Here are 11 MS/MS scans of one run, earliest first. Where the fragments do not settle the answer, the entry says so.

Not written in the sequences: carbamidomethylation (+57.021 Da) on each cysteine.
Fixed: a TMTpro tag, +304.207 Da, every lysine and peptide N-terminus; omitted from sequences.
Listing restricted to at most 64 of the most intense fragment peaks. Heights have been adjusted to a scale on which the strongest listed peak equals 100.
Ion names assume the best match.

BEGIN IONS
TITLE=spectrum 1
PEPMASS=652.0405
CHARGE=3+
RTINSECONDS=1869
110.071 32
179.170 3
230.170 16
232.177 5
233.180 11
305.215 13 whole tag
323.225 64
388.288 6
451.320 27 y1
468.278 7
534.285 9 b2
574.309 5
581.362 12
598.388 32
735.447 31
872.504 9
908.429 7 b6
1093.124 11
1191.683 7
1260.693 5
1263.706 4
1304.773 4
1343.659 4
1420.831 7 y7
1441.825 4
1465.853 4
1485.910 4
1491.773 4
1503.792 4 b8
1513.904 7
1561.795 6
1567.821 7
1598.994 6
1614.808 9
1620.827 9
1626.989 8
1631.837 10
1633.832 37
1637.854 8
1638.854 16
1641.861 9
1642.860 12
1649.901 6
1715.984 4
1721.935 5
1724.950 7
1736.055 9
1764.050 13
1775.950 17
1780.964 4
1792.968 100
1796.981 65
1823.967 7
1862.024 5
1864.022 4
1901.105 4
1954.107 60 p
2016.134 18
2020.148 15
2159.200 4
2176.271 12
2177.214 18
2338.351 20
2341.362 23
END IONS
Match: NDTSGEYKK, probability 90%
Calculated mass: 1953.0989 Da
Error: +0.4 ppm
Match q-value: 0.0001
Neutral mass: 1953.100 Da
Order not fixed by the main ion series: N1-D2, T3-E6, Y7-K8

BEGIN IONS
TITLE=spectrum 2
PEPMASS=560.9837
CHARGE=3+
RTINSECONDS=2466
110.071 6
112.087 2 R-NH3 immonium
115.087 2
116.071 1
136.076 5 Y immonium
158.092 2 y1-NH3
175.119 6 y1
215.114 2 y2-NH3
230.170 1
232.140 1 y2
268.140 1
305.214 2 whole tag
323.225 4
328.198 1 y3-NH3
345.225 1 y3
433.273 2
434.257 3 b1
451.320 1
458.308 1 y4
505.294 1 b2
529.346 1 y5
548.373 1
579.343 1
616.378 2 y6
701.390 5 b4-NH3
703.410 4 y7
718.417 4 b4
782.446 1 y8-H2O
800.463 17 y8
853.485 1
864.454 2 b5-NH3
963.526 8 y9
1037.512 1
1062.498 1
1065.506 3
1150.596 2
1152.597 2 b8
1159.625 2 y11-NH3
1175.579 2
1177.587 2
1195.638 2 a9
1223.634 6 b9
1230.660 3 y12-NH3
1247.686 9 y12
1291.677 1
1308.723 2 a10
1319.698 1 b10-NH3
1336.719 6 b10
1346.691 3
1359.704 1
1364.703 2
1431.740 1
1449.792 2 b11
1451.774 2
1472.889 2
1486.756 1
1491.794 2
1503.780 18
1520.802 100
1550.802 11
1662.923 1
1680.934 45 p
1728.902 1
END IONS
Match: EAGRYPSSALLGR, probability 99%
Calculated mass: 1679.9280 Da
Error: +0.8 ppm
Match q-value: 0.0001
Protein: Reticulon-3 (Rtn3, Q6RJR6)
Neutral mass: 1679.929 Da
Order not fixed by the main ion series: G3-R4

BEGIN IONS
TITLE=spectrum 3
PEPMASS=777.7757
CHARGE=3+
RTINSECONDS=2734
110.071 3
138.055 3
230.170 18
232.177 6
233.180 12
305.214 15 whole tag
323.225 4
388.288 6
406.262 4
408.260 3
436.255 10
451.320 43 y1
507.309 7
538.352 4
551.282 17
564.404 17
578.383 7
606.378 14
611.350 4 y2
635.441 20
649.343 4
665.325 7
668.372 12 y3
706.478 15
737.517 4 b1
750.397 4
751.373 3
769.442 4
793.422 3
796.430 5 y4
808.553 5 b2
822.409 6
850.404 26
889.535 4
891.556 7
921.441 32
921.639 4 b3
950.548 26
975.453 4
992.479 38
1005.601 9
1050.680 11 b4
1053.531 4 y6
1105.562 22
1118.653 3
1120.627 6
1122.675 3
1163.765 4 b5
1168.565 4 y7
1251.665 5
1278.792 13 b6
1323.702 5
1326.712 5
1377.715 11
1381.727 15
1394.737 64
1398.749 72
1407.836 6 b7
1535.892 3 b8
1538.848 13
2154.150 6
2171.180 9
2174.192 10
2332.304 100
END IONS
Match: KAIEIDEQQGCK, probability 90%
Calculated mass: 2330.3086 Da
Error: -1.4 ppm
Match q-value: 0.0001
Protein: FGFR1 oncogene partner 2 homolog (Fgfr1op2, Q6TA25)
Neutral mass: 2330.305 Da
Order not fixed by the main ion series: none

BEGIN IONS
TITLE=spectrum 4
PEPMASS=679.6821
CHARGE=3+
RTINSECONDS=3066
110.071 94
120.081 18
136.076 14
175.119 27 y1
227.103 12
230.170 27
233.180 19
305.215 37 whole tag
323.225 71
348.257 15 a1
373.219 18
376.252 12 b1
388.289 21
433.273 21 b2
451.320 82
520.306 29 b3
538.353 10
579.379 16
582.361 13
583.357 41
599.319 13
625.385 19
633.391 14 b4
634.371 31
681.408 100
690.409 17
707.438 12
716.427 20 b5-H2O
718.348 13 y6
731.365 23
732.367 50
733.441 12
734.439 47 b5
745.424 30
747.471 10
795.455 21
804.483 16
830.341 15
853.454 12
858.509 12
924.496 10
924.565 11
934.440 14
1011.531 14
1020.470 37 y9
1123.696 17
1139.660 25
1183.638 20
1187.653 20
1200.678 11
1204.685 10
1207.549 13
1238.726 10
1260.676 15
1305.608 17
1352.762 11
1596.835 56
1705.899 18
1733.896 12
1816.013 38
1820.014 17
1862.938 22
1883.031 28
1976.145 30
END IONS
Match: AGSITPWSSQQQAESR, probability 99%
Calculated mass: 2036.0248 Da
Error: -0.1 ppm
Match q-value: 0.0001
Protein: RIKEN cDNA B630019K06 gene (Fbxl17l1, A0ABK0LW38)
Neutral mass: 2036.024 Da
Order not fixed by the main ion series: P6-W7, S8-Q10, Q11-S15

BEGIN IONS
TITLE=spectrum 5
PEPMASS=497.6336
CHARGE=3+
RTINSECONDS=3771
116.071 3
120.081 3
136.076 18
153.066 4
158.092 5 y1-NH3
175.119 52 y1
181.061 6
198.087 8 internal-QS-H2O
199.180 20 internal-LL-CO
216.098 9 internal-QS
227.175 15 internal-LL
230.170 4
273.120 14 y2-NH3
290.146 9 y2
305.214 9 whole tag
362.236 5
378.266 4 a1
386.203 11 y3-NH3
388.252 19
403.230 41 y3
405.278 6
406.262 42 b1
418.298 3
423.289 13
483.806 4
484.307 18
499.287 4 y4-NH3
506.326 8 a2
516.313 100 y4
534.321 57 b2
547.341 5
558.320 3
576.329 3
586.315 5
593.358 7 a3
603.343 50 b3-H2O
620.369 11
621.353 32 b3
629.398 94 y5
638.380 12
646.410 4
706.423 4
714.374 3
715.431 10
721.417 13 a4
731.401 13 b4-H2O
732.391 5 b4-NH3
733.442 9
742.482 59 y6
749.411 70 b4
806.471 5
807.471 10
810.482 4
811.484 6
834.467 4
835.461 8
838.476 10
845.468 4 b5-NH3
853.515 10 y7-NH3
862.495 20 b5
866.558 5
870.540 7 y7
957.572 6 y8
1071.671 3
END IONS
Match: TQSQLLIIDR, probability 99%
Calculated mass: 1489.8789 Da
Error: +0.1 ppm
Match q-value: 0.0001
Protein: Syntaxin binding protein 3 (Stxbp3, Q99PV2)
Neutral mass: 1489.879 Da
Order not fixed by the main ion series: none

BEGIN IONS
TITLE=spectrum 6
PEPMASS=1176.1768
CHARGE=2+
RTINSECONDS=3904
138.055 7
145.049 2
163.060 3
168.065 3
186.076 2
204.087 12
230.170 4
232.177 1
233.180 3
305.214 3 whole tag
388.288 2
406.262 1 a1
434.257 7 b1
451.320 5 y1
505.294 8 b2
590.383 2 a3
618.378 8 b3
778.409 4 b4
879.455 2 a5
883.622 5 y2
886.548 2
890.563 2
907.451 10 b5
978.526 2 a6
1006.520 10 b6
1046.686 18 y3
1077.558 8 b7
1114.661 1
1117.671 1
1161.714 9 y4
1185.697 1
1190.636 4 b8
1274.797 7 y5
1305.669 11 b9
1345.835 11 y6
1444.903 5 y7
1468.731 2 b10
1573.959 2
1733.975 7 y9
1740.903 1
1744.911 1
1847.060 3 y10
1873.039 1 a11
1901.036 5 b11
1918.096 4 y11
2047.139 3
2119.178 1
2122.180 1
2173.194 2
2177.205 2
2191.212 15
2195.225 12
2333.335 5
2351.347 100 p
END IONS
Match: EAICEVALDYKK, probability 99%
Calculated mass: 2350.3388 Da
Error: +0.1 ppm
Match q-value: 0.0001
Protein: Spectrin beta chain (Sptbn1, A6JQC5)
Neutral mass: 2350.339 Da
Order not fixed by the main ion series: none

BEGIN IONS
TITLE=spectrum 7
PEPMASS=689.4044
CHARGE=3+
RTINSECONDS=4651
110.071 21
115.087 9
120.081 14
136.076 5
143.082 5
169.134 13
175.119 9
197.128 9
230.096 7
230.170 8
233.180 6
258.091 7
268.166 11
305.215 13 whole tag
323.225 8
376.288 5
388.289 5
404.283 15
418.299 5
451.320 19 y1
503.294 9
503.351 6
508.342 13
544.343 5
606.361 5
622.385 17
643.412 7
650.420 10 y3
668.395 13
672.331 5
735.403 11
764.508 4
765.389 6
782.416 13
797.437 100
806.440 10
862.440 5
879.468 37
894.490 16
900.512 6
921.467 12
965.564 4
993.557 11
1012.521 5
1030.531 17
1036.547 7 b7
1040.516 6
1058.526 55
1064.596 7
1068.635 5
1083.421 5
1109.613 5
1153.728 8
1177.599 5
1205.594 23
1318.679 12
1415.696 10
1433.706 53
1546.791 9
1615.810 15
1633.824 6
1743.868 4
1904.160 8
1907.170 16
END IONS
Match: SLDLSTDPVLAAQK, probability 60%; or another sequence or form, probability 40%
Neutral mass: 2065.191 Da

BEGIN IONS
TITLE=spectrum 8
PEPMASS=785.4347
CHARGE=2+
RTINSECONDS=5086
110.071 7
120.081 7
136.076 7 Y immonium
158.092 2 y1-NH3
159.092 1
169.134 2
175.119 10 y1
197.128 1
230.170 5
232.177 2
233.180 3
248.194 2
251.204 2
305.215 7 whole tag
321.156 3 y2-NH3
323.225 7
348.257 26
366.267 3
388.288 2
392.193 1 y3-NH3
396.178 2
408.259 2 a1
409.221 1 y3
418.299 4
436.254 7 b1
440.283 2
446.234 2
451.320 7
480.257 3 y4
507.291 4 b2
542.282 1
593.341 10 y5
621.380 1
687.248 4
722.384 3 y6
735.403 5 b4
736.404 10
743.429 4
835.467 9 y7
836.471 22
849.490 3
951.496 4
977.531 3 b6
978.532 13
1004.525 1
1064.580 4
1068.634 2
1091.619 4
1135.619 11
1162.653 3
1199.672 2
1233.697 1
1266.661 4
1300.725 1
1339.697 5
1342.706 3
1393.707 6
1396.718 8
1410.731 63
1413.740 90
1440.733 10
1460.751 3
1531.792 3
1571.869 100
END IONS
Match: MALDIEIAAYR, probability 90%
Calculated mass: 1568.8557 Da
Error: -0.5 ppm
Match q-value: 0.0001
Neutral mass: 1568.855 Da
Order not fixed by the main ion series: L3-D4, A9-Y10

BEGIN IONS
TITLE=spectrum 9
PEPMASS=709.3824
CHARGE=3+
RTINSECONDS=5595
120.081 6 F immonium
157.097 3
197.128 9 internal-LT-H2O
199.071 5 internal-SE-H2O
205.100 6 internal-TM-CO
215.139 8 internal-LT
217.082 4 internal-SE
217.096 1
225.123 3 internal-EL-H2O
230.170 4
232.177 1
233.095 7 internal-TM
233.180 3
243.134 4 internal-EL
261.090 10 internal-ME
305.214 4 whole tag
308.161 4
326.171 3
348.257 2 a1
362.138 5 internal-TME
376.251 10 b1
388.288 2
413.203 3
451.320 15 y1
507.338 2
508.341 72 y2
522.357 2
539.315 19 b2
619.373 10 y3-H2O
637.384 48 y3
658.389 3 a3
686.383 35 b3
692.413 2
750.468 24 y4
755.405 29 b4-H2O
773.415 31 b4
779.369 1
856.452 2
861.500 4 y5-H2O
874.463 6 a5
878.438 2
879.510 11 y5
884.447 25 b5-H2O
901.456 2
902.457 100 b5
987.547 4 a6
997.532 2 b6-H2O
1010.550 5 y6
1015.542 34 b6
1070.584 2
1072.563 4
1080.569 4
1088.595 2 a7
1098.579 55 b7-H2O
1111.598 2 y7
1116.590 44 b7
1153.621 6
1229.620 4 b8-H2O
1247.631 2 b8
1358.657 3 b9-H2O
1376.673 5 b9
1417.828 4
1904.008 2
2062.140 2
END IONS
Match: AYFSELTMELEGK, probability 99%
Calculated mass: 2125.1262 Da
Error: -0.4 ppm
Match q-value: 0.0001
Protein: Microtubule-actin cross-linking factor 1 (Macf1, D3ZHV2)
Neutral mass: 2125.125 Da
Order not fixed by the main ion series: none

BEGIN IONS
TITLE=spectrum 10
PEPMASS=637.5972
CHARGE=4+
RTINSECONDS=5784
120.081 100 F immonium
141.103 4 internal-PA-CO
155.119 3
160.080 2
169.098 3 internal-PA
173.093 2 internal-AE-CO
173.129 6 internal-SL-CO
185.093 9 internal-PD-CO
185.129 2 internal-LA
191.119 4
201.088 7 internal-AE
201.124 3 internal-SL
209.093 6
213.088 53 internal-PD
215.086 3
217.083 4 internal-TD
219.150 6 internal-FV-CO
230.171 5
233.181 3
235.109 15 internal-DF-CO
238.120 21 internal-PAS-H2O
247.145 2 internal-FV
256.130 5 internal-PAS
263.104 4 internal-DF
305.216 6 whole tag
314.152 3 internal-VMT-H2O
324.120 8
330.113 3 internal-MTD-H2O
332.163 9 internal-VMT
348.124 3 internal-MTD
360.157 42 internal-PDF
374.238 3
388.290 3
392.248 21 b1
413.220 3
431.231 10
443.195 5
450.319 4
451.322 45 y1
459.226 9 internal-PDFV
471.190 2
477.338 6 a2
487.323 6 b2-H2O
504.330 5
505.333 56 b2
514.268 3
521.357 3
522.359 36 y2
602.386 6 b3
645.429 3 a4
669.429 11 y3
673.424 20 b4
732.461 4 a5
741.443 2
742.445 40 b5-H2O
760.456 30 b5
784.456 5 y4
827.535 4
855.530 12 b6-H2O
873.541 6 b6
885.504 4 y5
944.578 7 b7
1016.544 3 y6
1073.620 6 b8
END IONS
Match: SLPASLAEPDFVMTDFAK, probability 99%
Calculated mass: 2546.3588 Da
Error: +0.4 ppm
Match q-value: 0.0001
Protein: Ubiquitin-like modifier-activating enzyme 1 (Uba1, Q5U300)
Neutral mass: 2546.360 Da
Order not fixed by the main ion series: P9-V12

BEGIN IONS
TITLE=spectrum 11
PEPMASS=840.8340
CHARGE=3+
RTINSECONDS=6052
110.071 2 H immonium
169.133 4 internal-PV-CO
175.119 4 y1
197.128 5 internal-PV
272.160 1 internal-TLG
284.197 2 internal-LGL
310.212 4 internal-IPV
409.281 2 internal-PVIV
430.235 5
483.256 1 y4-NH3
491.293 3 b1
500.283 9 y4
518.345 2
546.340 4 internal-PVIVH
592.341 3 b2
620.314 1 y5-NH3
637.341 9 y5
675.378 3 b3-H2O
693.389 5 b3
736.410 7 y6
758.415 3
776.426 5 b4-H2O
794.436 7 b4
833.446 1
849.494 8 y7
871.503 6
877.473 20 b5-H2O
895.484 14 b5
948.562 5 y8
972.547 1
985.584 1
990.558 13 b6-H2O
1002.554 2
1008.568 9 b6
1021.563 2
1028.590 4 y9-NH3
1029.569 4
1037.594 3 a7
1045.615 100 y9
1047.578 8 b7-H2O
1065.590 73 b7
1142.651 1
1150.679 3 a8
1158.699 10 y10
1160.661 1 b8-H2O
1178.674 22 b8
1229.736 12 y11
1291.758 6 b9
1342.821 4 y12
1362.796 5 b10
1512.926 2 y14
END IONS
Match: WTTTTLGLLAIPVIVHPIDR, probability 99%
Calculated mass: 2519.4800 Da
Error: +0.1 ppm
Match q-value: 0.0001
Protein: Mitochondrial fission process protein 1 (Mtfp1, A0ABK0M5K9)
Neutral mass: 2519.480 Da
Order not fixed by the main ion series: P17-D19

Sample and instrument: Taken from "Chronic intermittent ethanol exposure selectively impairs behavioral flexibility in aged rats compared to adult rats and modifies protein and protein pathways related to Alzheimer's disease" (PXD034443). The specimen is from Rattus norvegicus. Recorded for this sample: material: hippocampus; time: aged (70 weeks old at start); tmt mix: ethanol gavage and water gavage rats; fraction: 3. Proteolytic enzyme: trypsin. Analysis was carried out on Q Exactive HF.